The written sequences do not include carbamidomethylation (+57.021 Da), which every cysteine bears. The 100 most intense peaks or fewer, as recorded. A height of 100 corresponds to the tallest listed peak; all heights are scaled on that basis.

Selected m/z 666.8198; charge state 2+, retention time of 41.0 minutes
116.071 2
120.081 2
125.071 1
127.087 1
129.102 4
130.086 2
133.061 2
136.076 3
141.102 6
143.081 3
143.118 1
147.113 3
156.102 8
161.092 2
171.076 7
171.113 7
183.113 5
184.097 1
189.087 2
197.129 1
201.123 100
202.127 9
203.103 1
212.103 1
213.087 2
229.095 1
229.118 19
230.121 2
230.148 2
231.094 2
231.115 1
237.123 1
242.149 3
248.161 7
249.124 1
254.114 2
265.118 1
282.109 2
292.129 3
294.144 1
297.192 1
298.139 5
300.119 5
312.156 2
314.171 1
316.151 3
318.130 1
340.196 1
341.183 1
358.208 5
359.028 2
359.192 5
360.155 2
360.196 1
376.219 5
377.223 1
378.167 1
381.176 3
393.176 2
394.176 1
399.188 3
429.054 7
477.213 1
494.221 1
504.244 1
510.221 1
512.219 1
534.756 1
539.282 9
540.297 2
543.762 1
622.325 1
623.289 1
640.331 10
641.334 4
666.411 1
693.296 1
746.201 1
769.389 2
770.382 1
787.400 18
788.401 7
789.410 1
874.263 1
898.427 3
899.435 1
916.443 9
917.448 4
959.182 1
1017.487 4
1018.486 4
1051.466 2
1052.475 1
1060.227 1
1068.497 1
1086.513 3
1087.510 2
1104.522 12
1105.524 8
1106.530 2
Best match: DISTEFTYQTK
Certainty: 99%
PTMs: none; Formula: C59H89N13O22; Calculated monoisotopic mass: 1331.6245 Da; Protein: Ribokinase (RBKS, Q9H477); Position in protein: 92-102; Taxon: Homo sapiens; Observed mass: 1331.625 Da; Order not shown by the fragments: D1-I2
Peak assignments:
201.123: a2
229.118: b2
787.400: y6
1104.522: y9
640.331: y5
539.282: y4
916.443: y7
202.127: a2 isotope
1105.524: y9 isotope
788.401: y6 isotope
171.076: int ST-H2O
248.161: y2
359.192: y3-NH3
300.119: int STE-H2O
298.139: b3-H2O
376.219: y3
358.208: y3-H2O
1017.487: y8
917.448: y7 isotope
129.102: y1-H2O
641.334: y5 isotope
1018.486: y8 isotope
136.076: immonium Y
292.129: int YQ
147.113: y1
399.188: b4-H2O
898.427: y7-H2O
1086.513: y9-H2O
316.151: b3
130.086: y1-NH3
769.389: y6-H2O
189.087: int ST
393.176: int TYQ
230.121: b2 isotope
120.081: immonium F
1106.530: y9 2nd isotope
230.148: y2-H2O
161.092: int ST-CO
1087.510: y9-H2O isotope
360.155: int TEF-H2O
312.156: y5-NH3++
265.118: int TY
249.124: int FT
231.115: int FT-H2O
237.123: int TY-CO
318.130: int STE
899.435: y7-H2O isotope
789.410: y6 2nd isotope
494.221: int TYQT
377.223: y3 isotope
622.325: y5-H2O
543.762: y9-H2O++
360.196: y3-NH3 isotope
378.167: int TEF

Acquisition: organism=Homo sapiens. Tandem mass spectra were obtained by HCD.